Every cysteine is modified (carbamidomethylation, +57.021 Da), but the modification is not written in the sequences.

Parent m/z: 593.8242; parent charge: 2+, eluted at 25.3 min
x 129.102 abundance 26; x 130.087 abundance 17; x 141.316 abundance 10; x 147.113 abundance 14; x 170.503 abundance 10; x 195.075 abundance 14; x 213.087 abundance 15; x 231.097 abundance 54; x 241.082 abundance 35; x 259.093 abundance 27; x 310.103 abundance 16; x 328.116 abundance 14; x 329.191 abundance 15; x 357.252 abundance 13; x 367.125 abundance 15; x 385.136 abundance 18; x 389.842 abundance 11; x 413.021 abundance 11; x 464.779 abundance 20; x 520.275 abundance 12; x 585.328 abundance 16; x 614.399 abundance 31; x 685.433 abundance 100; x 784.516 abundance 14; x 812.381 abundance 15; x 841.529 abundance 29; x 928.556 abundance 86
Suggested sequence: EESGVATRPIK (0.99)
Molecular formula: C50H87N15O18 | Calculated monoisotopic mass: 1185.6354 Da | Explained intensity: 78% | From protein: NADP-dependent fused malic enzyme oxidoreductase phosphotransacetylase (maeB, Q1LQ12) | Measured neutral mass: 1185.634 Da | Peptide ends: one end was not made by the enzyme | Order not shown by the fragments: T7-R8, P9-I10
Fragment annotation: 129.10 is y1-H2O+ | 130.09 is y1-NH3+ | 147.11 is y1+ | 231.10 is a2+ | 241.08 is b2-H2O+ | 259.09 is b2+ | 328.12 is b3-H2O+ | 357.25 is y3+ | 385.14 is b4-H2O+ | 464.78 is y9++ | 614.40 is y5+ | 685.43 is y6+ | 784.52 is y7+ | 812.38 is b8-H2O+ | 841.53 is y8+ | 928.56 is y9+

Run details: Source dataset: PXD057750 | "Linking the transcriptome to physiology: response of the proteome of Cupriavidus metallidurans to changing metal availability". Organism(s): Cupriavidus metallidurans CH34. Sample conditions: medium: Tris-buffered mineral salt medium with sodium gluconate. The digesting enzyme was trypsin. Mass spectrometer Orbitrap Exploris 480, fragmentation HCD.